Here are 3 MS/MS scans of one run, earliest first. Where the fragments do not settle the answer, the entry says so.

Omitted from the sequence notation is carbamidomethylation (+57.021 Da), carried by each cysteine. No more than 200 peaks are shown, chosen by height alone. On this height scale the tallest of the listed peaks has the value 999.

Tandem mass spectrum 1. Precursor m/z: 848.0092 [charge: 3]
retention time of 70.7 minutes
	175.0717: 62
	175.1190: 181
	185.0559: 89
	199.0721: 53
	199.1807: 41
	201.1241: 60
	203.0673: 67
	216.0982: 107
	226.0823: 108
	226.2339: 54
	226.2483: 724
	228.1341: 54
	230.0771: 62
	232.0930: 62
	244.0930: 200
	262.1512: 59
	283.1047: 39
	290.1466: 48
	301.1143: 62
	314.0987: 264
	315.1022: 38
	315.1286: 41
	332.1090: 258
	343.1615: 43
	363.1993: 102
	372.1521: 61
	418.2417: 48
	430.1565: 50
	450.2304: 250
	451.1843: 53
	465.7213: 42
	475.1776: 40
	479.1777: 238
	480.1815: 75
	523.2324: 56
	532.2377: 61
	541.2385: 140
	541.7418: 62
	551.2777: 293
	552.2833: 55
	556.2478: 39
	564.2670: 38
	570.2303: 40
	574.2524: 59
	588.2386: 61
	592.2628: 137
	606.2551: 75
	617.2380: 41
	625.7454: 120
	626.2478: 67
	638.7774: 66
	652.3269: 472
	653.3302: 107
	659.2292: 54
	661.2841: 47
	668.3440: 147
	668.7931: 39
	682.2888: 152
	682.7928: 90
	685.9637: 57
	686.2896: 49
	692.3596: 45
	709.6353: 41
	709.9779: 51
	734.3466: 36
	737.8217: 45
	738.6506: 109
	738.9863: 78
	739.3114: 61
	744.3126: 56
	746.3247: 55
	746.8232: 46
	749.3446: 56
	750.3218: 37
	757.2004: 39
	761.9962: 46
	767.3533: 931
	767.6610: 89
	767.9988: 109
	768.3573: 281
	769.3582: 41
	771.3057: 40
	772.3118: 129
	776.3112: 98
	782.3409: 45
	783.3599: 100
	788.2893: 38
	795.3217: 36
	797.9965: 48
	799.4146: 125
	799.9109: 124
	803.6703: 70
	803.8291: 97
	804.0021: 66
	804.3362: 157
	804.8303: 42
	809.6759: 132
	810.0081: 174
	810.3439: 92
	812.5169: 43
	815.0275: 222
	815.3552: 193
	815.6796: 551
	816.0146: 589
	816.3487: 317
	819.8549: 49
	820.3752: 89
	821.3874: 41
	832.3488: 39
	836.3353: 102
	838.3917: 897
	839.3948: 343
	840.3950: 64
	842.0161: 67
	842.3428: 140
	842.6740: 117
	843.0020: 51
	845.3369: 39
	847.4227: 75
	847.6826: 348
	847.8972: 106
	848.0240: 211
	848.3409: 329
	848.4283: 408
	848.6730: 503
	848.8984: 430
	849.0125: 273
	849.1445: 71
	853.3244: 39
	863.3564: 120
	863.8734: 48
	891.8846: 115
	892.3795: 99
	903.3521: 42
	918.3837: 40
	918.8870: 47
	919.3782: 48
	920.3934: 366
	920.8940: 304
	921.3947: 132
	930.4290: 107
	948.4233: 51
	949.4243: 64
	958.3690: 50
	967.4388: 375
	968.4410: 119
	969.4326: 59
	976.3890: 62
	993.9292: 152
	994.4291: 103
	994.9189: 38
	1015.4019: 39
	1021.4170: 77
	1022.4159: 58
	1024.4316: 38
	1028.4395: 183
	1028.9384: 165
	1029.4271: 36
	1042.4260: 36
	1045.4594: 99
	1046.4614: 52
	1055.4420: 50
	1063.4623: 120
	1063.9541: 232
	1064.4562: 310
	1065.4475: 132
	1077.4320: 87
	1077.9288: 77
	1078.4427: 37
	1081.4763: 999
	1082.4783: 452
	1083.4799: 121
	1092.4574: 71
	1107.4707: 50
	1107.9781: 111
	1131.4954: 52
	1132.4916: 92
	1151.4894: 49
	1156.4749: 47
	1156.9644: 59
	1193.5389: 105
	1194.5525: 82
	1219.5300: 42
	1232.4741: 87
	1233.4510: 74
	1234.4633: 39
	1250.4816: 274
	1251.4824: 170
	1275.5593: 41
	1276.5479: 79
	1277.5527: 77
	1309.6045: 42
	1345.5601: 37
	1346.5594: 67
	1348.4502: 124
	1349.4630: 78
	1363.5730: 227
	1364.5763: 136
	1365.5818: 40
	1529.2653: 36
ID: DSEFLS(ph)DSGTNDINEADTTSTSR, probability 45%; DSEFLSDS(ph)GTNDINEADTTSTSR, probability 40%; DSEFLSDSGT(ph)NDINEADTTSTSR, probability 10%
Measured neutral mass: 2541.006 Da
Peaks accounted for (best match):
- a2, 175.07
- y1, 175.12
- b2-H2O, 185.06
- b2, 203.07
- internal TN, 216.10
- internal NE-H2O, 226.08
- internal IN, 228.13
- internal ND, 230.08
- internal NE, 244.09
- y2, 262.15
- b3-H2O, 314.10
- b3-H2O 13C, 315.10
- internal NEA, 315.13
- b3, 332.11
- internal NDI, 343.16
- y3, 363.20
- internal NEAD, 430.16
- y4, 450.23
- a4, 451.18
- b4, 479.18
- b4 13C, 480.18
- y10-H2O 2+, 532.24
- y10 2+, 541.24
- y10 2+ 13C, 541.74
- y5, 551.28
- y5 13C, 552.28
- a5, 564.27
- b5-H2O, 574.25
- b5, 592.26
- y6, 652.33
- y6 13C, 653.33
- b6-H3PO4, 661.28
- y7-H2O, 749.34
- y7-NH3, 750.32
- y7, 767.35
- y7 13C, 768.36
- y7 13C2, 769.36
- b7-H3PO4, 776.31
- y15-H2O 2+, 782.34
- y8-H2O, 820.38
- y8, 838.39
- y8 13C, 839.39
- y8 13C2, 840.40
- y9-H2O, 949.42
- y9, 967.44
- y9 13C, 968.44
- b10-H3PO4, 1021.42
- b10-H3PO4 13C, 1022.42
- y10-H2O, 1063.46
- y10, 1081.48
- y10 13C, 1082.48
- y10 13C2, 1083.48
- b12-H3PO4, 1250.48
- b12-H3PO4 13C, 1251.48
- b12, 1348.45
- b12 13C, 1349.46
- b13-H3PO4, 1363.57
- b13-H3PO4 13C, 1364.58
- b13-H3PO4 13C2, 1365.58

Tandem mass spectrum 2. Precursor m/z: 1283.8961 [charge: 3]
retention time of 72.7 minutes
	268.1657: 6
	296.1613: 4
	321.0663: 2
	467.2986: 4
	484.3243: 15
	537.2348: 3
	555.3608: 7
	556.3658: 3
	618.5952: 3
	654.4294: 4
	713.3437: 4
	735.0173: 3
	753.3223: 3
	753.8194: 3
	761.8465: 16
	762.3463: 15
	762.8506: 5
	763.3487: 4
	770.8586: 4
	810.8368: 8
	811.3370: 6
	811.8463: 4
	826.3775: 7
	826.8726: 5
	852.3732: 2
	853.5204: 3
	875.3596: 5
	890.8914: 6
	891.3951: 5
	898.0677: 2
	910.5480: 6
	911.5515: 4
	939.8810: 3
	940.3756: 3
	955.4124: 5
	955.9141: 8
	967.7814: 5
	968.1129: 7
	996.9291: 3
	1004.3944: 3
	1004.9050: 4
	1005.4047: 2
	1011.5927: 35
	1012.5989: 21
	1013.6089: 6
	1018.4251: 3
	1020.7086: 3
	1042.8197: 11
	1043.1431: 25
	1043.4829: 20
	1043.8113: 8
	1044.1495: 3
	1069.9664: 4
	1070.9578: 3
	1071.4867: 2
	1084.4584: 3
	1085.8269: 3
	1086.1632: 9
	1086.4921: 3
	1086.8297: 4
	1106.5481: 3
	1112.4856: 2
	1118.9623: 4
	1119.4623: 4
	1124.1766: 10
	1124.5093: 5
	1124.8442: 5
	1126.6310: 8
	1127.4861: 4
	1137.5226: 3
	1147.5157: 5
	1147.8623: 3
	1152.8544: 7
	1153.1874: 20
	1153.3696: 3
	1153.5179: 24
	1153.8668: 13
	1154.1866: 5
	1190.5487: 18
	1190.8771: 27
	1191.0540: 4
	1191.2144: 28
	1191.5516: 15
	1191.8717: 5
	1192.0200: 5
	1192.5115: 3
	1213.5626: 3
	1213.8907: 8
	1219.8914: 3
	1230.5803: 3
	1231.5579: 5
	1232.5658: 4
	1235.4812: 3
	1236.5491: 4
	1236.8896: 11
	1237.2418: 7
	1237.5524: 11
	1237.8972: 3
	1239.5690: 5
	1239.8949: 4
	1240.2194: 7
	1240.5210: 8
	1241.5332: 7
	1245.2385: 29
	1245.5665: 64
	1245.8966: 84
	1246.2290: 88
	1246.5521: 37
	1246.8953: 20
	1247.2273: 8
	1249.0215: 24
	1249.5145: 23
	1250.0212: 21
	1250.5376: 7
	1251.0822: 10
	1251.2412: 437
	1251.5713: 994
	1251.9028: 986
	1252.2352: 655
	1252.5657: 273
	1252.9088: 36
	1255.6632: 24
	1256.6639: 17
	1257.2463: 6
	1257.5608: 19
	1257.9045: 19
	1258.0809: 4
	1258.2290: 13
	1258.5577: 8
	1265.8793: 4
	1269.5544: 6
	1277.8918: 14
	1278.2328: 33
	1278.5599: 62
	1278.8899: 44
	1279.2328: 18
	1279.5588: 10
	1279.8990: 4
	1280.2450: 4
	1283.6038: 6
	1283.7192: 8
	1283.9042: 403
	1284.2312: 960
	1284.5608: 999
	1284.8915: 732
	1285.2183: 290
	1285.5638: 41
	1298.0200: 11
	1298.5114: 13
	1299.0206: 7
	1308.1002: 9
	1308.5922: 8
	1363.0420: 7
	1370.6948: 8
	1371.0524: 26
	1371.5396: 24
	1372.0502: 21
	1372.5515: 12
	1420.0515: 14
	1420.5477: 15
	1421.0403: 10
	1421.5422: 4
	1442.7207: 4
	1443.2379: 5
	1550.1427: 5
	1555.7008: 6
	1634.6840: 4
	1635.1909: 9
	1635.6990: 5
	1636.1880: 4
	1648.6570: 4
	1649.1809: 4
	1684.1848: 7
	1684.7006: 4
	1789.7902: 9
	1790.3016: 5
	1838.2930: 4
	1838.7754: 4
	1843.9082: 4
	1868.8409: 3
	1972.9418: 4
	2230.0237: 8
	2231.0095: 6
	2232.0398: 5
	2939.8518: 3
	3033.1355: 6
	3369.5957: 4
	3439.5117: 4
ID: (ac)-AS(ph)ISNEPERENRDEEETGANEDEDTGAQVAPIVR, probability 45%; (ac)-ASIS(ph)NEPERENRDEEETGANEDEDTGAQVAPIVR, probability 40%
Measured neutral mass: 3848.666 Da
Peaks accounted for (best match):
- internal VAP, 268.17
- b3-H3PO4, 296.16
- y4-NH3, 467.30
- y4, 484.32
- y5, 555.36
- y5 13C, 556.37
- y6, 654.43
- b12 2+, 753.32
- b12 2+ 13C, 753.82
- b13-H3PO4 2+, 761.85
- b13-H3PO4 2+ 13C, 762.35
- b13-H3PO4 2+ 13C2, 762.85
- b13-H3PO4 2+ 13C3, 763.35
- b13 2+, 810.84
- b13 2+ 13C, 811.34
- b14-H3PO4 2+, 826.38
- b14-H3PO4 2+ 13C, 826.87
- b8-H3PO4, 852.37
- y8, 853.52
- b14 2+, 875.36
- b15-H3PO4 2+, 890.89
- b15-H3PO4 2+ 13C, 891.40
- y9, 910.55
- y9 13C, 911.55
- b15 2+, 939.88
- b15 2+ 13C, 940.38
- b16-H3PO4 2+, 955.41
- b16-H3PO4 2+ 13C, 955.91
- b16 2+, 1004.39
- b16 2+ 13C, 1004.91
- b16 2+ 13C2, 1005.40
- y10, 1011.59
- y10 13C, 1012.60
- y10 13C2, 1013.61
- b19-H3PO4 2+, 1069.97
- b19 2+, 1118.96
- b19 2+ 13C, 1119.46
- y11, 1126.63
- b10-H3PO4, 1137.52
- y31 3+, 1152.85
- y31 3+ 13C, 1153.19
- y31 3+ 13C2, 1153.52
- y32 3+, 1190.55
- y32 3+ 13C, 1190.88
- y32 3+ 13C2, 1191.21
- y32 3+ 13C3, 1191.55
- b10, 1235.48
- b21 2+, 1240.52
- b22-H3PO4 2+, 1249.02
- b22-H3PO4 2+ 13C, 1249.51
- b22-H3PO4 2+ 13C2, 1250.02
- y23 2+, 1251.08
- p-H3PO4 3+, 1251.24
- p-H3PO4 3+ 13C, 1251.57
- p-H3PO4 3+ 13C2, 1251.90
- p-H3PO4 3+ 13C3, 1252.24
- y12, 1255.66
- y12 13C, 1256.66
- p-H2O 3+, 1277.89
- p-H2O 3+ 13C, 1278.23
- p-H2O 3+ 13C2, 1278.56
- p-H2O 3+ 13C3, 1278.89
- p 3+, 1283.90
- p 3+ 13C, 1284.23
- p 3+ 13C2, 1284.56
- p 3+ 13C3, 1284.89
- b22 2+, 1298.02
- b22 2+ 13C, 1298.51
- b22 2+ 13C2, 1299.02
- y24 2+, 1308.10
- y24 2+ 13C, 1308.59
- y13, 1370.69
- b24-H3PO4 2+, 1371.05
- b24 2+, 1420.05
- b24 2+ 13C, 1420.55
- b24 2+ 13C2, 1421.04
- b24 2+ 13C3, 1421.54
- b30-H3PO4 2+, 1634.68
- b30-H3PO4 2+ 13C, 1635.19
- b30-H3PO4 2+ 13C2, 1635.70
- b30-H3PO4 2+ 13C3, 1636.19
- b33 2+, 1838.29
- y33 2+, 1868.84
- y21, 2230.02
- y21 13C, 2231.01
- y31-NH3, 3439.51

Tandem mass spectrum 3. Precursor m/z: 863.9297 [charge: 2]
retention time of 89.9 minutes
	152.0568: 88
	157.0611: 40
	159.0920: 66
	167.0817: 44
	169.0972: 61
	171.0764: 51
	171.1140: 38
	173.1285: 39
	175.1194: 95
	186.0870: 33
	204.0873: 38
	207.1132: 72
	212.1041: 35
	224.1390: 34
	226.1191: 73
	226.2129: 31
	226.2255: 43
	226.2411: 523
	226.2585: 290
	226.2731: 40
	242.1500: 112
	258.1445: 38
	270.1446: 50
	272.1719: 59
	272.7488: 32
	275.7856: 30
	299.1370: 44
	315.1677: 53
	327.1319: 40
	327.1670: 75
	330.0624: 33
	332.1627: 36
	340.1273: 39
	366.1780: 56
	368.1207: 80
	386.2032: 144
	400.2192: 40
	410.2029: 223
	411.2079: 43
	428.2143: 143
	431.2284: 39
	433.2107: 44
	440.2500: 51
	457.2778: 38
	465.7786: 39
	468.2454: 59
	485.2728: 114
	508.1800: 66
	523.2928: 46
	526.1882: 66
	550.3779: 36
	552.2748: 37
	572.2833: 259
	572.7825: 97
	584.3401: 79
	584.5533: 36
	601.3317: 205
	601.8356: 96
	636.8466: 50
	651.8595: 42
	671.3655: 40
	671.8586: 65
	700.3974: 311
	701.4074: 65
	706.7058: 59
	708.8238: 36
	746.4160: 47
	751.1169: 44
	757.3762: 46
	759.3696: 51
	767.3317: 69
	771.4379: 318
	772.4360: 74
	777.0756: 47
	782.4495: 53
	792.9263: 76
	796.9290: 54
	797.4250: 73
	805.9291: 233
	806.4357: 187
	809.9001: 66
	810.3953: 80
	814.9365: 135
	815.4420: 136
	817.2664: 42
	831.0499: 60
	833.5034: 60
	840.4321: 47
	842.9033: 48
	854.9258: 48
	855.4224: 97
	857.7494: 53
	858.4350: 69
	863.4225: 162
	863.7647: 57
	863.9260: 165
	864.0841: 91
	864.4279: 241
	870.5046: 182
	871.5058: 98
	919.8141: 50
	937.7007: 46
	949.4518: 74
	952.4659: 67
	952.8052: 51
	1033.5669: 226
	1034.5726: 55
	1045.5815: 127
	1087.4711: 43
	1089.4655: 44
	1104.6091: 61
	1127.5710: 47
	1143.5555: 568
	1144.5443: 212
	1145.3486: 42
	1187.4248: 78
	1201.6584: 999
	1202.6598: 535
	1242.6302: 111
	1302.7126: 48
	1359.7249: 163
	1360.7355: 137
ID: S(ph)TVGTPAYVAPEVLSR, probability 70%; ST(ph)VGTPAYVAPEVLSR, probability 20%
Measured neutral mass: 1725.845 Da
Peaks accounted for (best match):
- b2-H3PO4, 171.08
- y1, 175.12
- internal TVG, 258.14
- b3-H3PO4, 270.14
- b4-H3PO4, 327.17
- internal PAY, 332.16
- a3, 340.13
- b3, 368.12
- b5-H3PO4, 428.21
- internal PAYV, 431.23
- internal TPAY, 433.21
- y4-NH3, 457.28
- b5-H2O, 508.18
- b5, 526.19
- y11 2+, 601.33
- y11 2+ 13C, 601.84
- y12 2+, 651.86
- y13-H2O 2+, 671.37
- y13-NH3 2+, 671.86
- y6, 700.40
- b8-H3PO4, 759.37
- y7, 771.44
- y7 13C, 772.44
- p-H3PO4 2+, 814.94
- p-H3PO4 2+ 13C, 815.44
- p-H2O 2+, 854.93
- p-NH3 2+, 855.42
- b9-H3PO4, 858.44
- p 2+, 863.93
- p 2+ 13C, 864.43
- y8, 870.50
- y8 13C, 871.51
- y9, 1033.57
- y9 13C, 1034.57
- y10, 1104.61
- y11, 1201.66
- y11 13C, 1202.66
- y12, 1302.71
- y13, 1359.72
- y13 13C, 1360.74

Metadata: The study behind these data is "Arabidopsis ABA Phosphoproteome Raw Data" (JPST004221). The sample was prepared from Arabidopsis thaliana. The sample: strain: Col-0; genotype: wild type; material: root; treatment: abscisic acid (ABA); dose: 50 µM; time: 0 min; extract: phosphopeptide enrichment (HAMMOC). The peptides result from digestion with trypsin. The measurements used Q Exactive as the mass spectrometer and HCD for fragmentation.